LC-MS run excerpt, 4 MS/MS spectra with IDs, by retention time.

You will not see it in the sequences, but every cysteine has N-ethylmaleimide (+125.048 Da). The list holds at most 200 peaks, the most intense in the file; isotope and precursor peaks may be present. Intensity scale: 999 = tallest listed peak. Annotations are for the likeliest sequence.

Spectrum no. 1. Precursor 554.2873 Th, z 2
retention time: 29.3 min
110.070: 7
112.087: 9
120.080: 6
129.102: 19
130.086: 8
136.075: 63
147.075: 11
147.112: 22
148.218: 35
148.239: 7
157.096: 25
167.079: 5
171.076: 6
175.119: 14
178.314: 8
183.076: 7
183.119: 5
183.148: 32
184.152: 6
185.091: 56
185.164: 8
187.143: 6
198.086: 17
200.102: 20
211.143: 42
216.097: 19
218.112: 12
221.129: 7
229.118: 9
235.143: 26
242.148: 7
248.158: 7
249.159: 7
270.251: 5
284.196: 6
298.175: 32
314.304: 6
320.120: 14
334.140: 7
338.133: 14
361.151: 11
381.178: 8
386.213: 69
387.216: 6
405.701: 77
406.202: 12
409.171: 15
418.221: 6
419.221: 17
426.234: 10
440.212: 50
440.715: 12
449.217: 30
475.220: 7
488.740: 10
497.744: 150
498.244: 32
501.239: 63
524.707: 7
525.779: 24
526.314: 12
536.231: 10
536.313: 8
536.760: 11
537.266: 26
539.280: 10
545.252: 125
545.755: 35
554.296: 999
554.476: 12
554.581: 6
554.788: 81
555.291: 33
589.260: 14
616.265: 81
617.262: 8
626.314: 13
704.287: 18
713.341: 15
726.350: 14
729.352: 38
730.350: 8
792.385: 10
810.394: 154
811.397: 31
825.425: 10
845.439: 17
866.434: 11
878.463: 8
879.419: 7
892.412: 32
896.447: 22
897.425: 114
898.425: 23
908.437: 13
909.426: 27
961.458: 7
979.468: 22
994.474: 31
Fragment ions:
129.102  y1-H2O
130.086  y1-NH3
136.075  immonium Y
147.112  y1
157.096  int PS-CO
167.079  int PS-H2O
183.148  a2
184.152  a2 13C
185.091  int PS
198.086  int SGA-H2O
211.143  b2
216.097  int SGA
248.158  y2
298.175  b3
405.701  y8²⁺
406.202  y8²⁺ 13C
440.212  y9-H2O²⁺
440.715  y9-H2O²⁺ 13C
449.217  y9²⁺
488.740  y10-H2O²⁺
497.744  y10²⁺
498.244  y10²⁺ 13C
539.280  y5
626.314  b7
713.341  y7
792.385  y8-H2O
810.394  y8
811.397  y8 13C
879.419  y9-H2O
897.425  y9
898.425  y9 13C
961.458  b10
994.474  y10
Call: LPSPSSGAYTK (99%)

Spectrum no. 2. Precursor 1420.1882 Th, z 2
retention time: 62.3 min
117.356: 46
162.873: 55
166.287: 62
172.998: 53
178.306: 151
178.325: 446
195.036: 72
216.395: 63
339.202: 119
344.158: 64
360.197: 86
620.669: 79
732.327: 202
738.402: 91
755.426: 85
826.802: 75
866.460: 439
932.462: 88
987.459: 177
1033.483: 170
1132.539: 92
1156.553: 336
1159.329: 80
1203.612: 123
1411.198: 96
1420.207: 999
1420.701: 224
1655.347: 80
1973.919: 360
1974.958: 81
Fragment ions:
339.202  int PLQ
360.197  y3
732.327  y6
738.402  b7
866.460  b8
987.459  y20²⁺
1033.483  y9
1132.539  y10
1156.553  y23²⁺
1203.612  y11
1411.198  precursor-H2O²⁺
1973.919  y20
Call: LLGDEPLQPGATSNAGDAVTTVEQDGQR (90%)

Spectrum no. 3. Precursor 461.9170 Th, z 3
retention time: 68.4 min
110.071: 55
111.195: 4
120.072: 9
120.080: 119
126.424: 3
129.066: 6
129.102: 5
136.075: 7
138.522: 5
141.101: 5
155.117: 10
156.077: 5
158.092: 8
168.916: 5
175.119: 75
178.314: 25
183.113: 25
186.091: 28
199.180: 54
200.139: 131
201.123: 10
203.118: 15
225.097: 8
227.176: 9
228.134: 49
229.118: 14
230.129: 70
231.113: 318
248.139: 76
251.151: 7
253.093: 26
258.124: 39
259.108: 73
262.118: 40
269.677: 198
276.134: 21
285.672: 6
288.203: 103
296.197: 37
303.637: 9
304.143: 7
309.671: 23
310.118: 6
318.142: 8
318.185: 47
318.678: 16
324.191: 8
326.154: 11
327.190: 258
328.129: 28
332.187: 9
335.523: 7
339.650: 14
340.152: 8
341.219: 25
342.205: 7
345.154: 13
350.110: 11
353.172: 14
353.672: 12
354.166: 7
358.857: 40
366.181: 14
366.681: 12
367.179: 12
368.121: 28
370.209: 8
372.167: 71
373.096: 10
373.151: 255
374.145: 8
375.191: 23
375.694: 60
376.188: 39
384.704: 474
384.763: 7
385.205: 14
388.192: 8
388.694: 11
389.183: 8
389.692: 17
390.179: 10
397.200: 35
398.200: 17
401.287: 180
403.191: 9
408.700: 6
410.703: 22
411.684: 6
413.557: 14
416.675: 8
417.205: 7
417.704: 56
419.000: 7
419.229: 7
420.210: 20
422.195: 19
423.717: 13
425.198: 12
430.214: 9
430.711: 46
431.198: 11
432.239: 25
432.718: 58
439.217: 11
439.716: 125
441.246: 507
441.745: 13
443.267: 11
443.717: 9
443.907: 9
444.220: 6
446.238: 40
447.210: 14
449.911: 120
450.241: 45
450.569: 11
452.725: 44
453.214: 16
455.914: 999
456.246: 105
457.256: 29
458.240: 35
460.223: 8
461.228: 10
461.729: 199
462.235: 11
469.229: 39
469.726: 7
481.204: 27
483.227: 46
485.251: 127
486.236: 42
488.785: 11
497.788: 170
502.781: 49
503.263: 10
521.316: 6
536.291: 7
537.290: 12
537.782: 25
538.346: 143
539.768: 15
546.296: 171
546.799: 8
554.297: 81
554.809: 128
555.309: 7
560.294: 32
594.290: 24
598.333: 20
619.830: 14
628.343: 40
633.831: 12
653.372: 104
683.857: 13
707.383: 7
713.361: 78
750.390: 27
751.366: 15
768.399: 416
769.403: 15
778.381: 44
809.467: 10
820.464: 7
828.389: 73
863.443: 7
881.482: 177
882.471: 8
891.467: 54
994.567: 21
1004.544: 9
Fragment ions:
110.071  immonium H
120.080  immonium F
158.092  y1-NH3
175.119  y1
199.180  int LI-CO
200.139  int NL-CO
201.123  int ID-CO
225.097  int DH-CO
227.176  int LI
228.134  int NL
229.118  int ID
248.139  a2
251.151  int HL
253.093  int DH
258.124  b2-H2O
259.108  b2-NH3
262.118  int FN
269.677  y4²⁺
276.134  b2
288.203  y2
318.185  y5-H2O²⁺
318.678  y5-NH3²⁺
327.190  y5²⁺
341.219  int NLI
342.205  int LID
368.121  int DDH
370.209  y9³⁺
372.167  b3-H2O
373.151  b3-NH3
375.694  y6-H2O²⁺
376.188  y6-NH3²⁺
384.704  y6²⁺
385.205  y6²⁺ 13C
390.179  b3
401.287  y3
419.229  y10³⁺
432.239  y7-H2O²⁺
441.246  y7²⁺
441.745  y7²⁺ 13C
455.914  precursor-H2O³⁺
456.246  int NLID
481.204  int IDDH
483.227  b8-H2O²⁺
485.251  b4-H2O
486.236  b4-NH3
488.785  y8-H2O²⁺
497.788  y8²⁺
503.263  b4
521.316  y4-NH3
538.346  y4
539.768  b9-H2O²⁺
546.296  y9-NH3²⁺
546.799  y9-NH3²⁺ 13C
554.809  y9²⁺
555.309  y9²⁺ 13C
598.333  b5-H2O
619.830  y10-NH3²⁺
628.343  y10²⁺
653.372  y5
713.361  b6-H2O
750.390  y6-H2O
751.366  y6-NH3
768.399  y6
769.403  y6 13C
828.389  b7-H2O
881.482  y7
994.567  y8
Call: QFNLIDDHLLR (99%)

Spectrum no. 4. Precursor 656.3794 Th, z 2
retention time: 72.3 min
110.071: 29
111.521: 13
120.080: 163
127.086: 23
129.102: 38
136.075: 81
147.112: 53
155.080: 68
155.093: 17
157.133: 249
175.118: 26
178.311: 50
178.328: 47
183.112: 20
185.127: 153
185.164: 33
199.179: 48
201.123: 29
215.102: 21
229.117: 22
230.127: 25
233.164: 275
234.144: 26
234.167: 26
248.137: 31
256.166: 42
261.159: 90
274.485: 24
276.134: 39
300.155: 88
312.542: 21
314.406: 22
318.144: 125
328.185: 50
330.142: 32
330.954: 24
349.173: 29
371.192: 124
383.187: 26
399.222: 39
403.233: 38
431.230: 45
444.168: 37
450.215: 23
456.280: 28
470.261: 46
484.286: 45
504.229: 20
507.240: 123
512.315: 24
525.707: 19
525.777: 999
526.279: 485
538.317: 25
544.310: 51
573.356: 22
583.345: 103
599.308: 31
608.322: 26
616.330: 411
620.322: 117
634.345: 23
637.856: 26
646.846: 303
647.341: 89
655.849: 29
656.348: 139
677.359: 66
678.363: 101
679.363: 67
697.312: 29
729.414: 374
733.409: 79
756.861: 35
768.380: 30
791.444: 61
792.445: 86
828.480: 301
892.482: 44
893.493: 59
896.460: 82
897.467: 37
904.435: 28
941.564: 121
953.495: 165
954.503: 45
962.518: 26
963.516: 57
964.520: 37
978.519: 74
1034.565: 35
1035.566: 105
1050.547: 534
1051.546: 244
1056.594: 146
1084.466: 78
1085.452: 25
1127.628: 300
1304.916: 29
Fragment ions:
129.102  y1-H2O
147.112  y1
157.133  a2
185.127  b2
234.144  y2
256.166  b3
300.155  y6-NH3²⁺
328.185  int DLV
371.192  b4
399.222  int ADLV
583.345  b6
599.308  y6-NH3
616.330  y6
729.414  y7
828.480  y8
941.564  y9
1056.594  y10
1127.628  y11
Call: AIADLVIPVDASK (99%)

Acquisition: Species in the dataset: Yarrowia lipolytica and Rhodotorula toruloides. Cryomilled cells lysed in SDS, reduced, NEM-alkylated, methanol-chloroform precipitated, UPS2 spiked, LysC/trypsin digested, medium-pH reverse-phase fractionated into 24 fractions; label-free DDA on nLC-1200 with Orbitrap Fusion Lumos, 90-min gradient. The sample: strain: IFO0880; material: cells; method: label-free data-dependent acquisition, Orbitrap Fusion Lumos. The digestion used trypsin. Fragmentation was carried out by HCD.